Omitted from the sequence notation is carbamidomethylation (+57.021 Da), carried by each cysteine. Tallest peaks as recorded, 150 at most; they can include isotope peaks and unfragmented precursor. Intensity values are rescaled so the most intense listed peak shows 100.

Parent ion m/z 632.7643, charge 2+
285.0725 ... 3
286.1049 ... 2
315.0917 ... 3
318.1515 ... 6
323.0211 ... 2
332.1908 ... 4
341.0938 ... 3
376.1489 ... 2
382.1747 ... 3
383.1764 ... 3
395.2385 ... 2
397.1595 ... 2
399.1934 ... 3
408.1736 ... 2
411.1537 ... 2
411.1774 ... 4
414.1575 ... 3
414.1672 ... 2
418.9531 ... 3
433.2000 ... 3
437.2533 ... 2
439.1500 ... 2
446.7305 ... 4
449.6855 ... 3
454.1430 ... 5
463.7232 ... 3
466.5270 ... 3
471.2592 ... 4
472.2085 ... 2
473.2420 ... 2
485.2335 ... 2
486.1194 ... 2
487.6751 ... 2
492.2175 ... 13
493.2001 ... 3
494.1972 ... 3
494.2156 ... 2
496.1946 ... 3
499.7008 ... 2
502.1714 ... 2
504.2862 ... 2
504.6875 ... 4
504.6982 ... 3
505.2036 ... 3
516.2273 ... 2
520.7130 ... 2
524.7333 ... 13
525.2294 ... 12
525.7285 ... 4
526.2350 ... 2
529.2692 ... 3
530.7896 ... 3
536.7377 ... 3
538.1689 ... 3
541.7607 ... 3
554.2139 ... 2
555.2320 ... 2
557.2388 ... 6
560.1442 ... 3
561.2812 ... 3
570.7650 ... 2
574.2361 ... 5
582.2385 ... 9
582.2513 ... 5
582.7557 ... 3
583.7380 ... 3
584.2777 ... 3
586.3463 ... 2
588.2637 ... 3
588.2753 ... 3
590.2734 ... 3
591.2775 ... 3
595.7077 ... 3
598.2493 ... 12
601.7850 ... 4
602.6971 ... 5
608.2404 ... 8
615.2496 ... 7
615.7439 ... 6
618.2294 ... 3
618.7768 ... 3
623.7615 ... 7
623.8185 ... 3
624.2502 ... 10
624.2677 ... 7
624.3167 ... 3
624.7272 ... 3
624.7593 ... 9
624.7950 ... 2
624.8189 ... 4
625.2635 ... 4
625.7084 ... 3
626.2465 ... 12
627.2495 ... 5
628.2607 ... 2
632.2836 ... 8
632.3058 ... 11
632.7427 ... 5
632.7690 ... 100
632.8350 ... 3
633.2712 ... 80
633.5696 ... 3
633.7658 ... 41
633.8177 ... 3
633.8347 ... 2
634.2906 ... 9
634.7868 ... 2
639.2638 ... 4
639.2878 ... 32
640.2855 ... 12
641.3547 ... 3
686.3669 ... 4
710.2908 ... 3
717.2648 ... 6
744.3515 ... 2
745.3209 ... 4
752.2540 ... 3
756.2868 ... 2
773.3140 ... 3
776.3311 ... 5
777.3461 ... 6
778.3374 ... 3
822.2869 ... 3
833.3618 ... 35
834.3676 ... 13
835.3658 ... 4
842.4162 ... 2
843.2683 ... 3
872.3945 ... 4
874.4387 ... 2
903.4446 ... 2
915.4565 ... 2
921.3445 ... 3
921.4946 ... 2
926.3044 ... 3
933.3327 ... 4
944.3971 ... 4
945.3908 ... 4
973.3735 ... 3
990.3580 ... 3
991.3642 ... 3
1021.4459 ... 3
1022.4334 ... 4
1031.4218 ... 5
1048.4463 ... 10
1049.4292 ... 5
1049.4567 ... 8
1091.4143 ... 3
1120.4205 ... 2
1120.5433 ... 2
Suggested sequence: TDSQGHFCGQK
Conf.: confident
Elemental formula: C51H77N17O19S
Calculated monoisotopic mass: 1263.5302 Da
Precursor error: -12.8 ppm
Bonds covered: 8 of 10
Observed mass: 1263.514 Da
Specificity: one end was not made by the enzyme
Order not fixed by the main ion series: S3-Q4, Q10-K11
Annotated peaks: 286.1049 b3-H2O; 332.1908 y3; 414.1575 b4-H2O; 492.2175 y4; 524.7333 y9^2; 582.2513 y10^2; 582.7557 y10^2+i; 598.2493 a6; 608.2404 b6-H2O; 623.7615 parent-H2O^2; 624.2502 parent-NH3^2; 624.2677 parent-H2O^2+i; 626.2465 b6; 627.2495 b6+i; 632.7690 parent^2; 633.2712 parent^2+i; 639.2878 y5; 640.2855 y5+i; 745.3209 a7; 756.2868 b7-NH3; 773.3140 b7; 776.3311 y6; 833.3618 y7; 834.3676 y7+i; 835.3658 y7+2i; 933.3327 b8; 944.3971 y8-NH3; 990.3580 b9; 1031.4218 y9-NH3; 1048.4463 y9; 1049.4567 y9+i

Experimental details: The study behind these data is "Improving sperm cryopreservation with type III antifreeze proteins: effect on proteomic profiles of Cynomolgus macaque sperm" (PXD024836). Sample details: organism: Macaca fascicularis; material: sperm. Digestion was done with trypsin. Data were collected on timsTOF Pro.